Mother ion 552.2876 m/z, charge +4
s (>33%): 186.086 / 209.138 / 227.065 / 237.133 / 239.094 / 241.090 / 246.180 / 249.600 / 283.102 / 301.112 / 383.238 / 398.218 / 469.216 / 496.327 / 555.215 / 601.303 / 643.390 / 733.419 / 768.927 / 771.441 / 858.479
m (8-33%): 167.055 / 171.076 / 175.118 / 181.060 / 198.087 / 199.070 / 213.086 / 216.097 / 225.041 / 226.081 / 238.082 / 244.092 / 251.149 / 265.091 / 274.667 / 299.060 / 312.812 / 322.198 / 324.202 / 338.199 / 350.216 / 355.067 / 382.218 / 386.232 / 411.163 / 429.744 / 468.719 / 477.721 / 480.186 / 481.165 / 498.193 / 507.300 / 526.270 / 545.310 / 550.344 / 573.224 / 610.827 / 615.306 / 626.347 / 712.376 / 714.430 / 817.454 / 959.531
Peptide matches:
1. QDGQSGPAGRPPVTSGAFLHVK | confident, 99%
Modified residues: none; Mass error: -3.5 ppm; Explained intensity: 62%; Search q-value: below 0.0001; Species: Nitrospira moscoviensis; Precursor neutral mass: 2205.121 Da
Fragment ions:
186.086  GQ internal
209.138  HV-28 internal
216.097  a2
226.081  b2-18
227.065  b2-17
237.133  HV internal
244.092  b2
246.180  y2
251.149  LH internal
283.102  b3-18
301.112  b3
322.198  y5^2
350.216  LHV internal
382.218  PAGR internal
383.238  y3
386.232  y7^2
398.218  FLH internal
411.163  b4-18
429.744  y8^2
468.719  b10-18^2
469.216  b10-17^2
477.721  b10^2
496.327  y4
498.193  b5-18
545.310  y16^3
555.215  b6-18
573.224  b6
615.306  b13-18^2
643.390  y5
714.430  y6
733.419  y14^2
768.927  y15^2
771.441  y7
817.454  y16^2
858.479  y8
959.531  y9

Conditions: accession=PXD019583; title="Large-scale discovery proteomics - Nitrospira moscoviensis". Taxon: Nitrospira moscoviensis. Sample conditions: run type: fraction series; strain: M-1; genome: NZ_CP011801.1; material: cells; medium: NOB mineral salts medium with nitrite; setting: membrane bioreactor, steady state; extract: soluble protein fraction, high pH reversed-phase fractionated; fraction: high pH fraction 6. Digestion enzyme: trypsin. For these measurements the instrument was Q Exactive.